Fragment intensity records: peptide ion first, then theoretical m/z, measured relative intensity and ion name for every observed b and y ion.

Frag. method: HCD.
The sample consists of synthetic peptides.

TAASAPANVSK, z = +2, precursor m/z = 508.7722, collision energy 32
147.11;20 (y1)
173.09;999 (b2)
234.14;70 (y2)
244.13;210 (b3)
308.18;180 (y6++)
331.16;60 (b4)
333.21;40 (y3)
343.70;60 (y7++)
402.20;20 (b5)
447.26;70 (y4)
518.29;30 (y5)
615.35;739 (y6)
686.38;180 (y7)
773.42;300 (y8)
783.40;10 (b9)
844.45;430 (y9)
915.49;30 (y10)

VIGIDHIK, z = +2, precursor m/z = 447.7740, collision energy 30
147.11;20 (y1)
213.16;150 (b2)
260.20;30 (y2)
270.18;30 (b3)
341.70;20 (y6++)
397.26;110 (y3)
398.24;90 (y7++)
512.28;80 (y4)
625.37;40 (y5)
682.39;999 (y6)
795.47;130 (y7)

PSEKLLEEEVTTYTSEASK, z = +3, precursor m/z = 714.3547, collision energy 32
147.11;130 (y1)
185.09;170 (b2)
234.14;120 (y2)
305.18;200 (y3)
314.13;80 (b3)
399.22;40 (b7++)
434.22;140 (y4)
442.23;160 (b4)
443.71;20 (y8++)
463.75;110 (b8++)
521.26;280 (y5)
528.27;410 (b9++)
555.31;180 (b5)
577.80;130 (b10++)
622.30;629 (y6)
628.32;50 (b11++)
668.40;180 (b6)
785.37;709 (y7)
797.44;190 (b7)
886.42;699 (y8)
926.48;190 (b8)
987.46;999 (y9)
1022.50;30 (y18++)
1055.53;480 (b9)
1086.53;200 (y10)
1154.59;110 (b10)
1215.57;50 (y11)
1344.62;50 (y12)

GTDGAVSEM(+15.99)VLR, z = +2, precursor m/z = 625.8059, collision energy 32
159.08;120 (b2)
175.12;110 (y1)
274.10;80 (b3)
288.20;70 (y2)
331.12;60 (b4)
375.69;20 (y6++)
387.27;40 (y3)
402.16;160 (b5)
425.23;30 (y7++)
501.23;20 (b6)
534.31;90 (y4)
663.35;150 (y5)
750.38;999 (y6)
849.45;629 (y7)
920.49;110 (y8)
977.51;170 (y9)
1092.54;130 (y10)

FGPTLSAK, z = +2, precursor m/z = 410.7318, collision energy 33
147.11;430 (y1)
205.10;260 (b2)
218.15;170 (y2)
305.18;559 (y3)
308.69;769 (y6++)
337.20;30 (y7++)
418.27;480 (y4)
516.28;20 (b5)
519.31;739 (y5)
616.37;639 (y6)
673.39;999 (y7)

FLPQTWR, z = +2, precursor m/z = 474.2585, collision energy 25
261.16;130 (b2)
344.18;999 (y5++)
400.72;20 (y6++)
462.25;50 (y3)
590.30;40 (y4)
687.36;679 (y5)

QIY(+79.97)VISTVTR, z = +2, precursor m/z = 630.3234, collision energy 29
175.12;90 (y1)
242.15;110 (b2)
276.17;100 (y2)
375.24;110 (y3)
476.28;190 (y4)
485.18;40 (b3)
509.75;10 (y8++)
563.31;999 (y5)
566.29;60 (y9++)
584.25;40 (b4)
676.40;619 (y6)
775.47;250 (y7)
784.36;60 (b6)
1018.50;619 (y8)

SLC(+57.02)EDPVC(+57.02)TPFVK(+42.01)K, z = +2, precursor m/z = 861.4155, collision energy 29
147.11;70 (y1)
201.12;120 (b2)
317.22;300 (y2)
361.15;210 (b3)
416.29;100 (y3)
490.20;60 (b4)
559.31;130 (y9++)
563.36;30 (y4)
605.22;120 (b5)
616.82;40 (y10++)
660.41;480 (y5)
761.46;180 (y6)
921.49;310 (y7)
961.38;30 (b8)
1020.55;70 (y8)
1062.42;40 (b9)
1117.61;999 (y9)
1232.63;280 (y10)
1361.68;150 (y11)
1521.71;50 (y12)

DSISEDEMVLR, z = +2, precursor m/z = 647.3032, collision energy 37
175.12;250 (y1)
203.07;110 (b2)
288.20;90 (y2)
387.27;40 (y3)
403.18;20 (b4)
518.31;150 (y4)
647.35;390 (y5)
762.38;280 (y6)
891.42;240 (y7)
978.46;999 (y8)
1091.54;70 (y9)

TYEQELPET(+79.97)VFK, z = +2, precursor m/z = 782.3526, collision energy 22
147.11;70 (y1)
265.12;220 (b2)
394.16;100 (b3)
522.22;150 (b4)
650.30;160 (y10++)
651.26;250 (b5)
764.35;480 (b6)
800.36;999 (y6)
913.44;270 (y7)
1042.49;90 (y8)
1170.54;90 (y9)
1299.59;150 (y10)

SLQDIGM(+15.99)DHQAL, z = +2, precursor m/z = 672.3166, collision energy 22
132.10;21 (y1)
201.12;170 (b2)
203.14;42 (y2)
329.18;191 (b3)
444.21;319 (b4)
468.26;42 (y4)
557.29;319 (b5)
571.25;42 (b10++)
572.26;935 (y10++)
583.28;85 (y5)
606.77;340 (b11++)
614.31;21 (b6)
628.80;64 (y11++)
730.32;85 (y6)
761.35;21 (b7)
787.34;999 (y7)
900.42;234 (y8)
1015.45;595 (y9)
1141.49;21 (b10)
1143.51;234 (y10)
1212.53;21 (b11)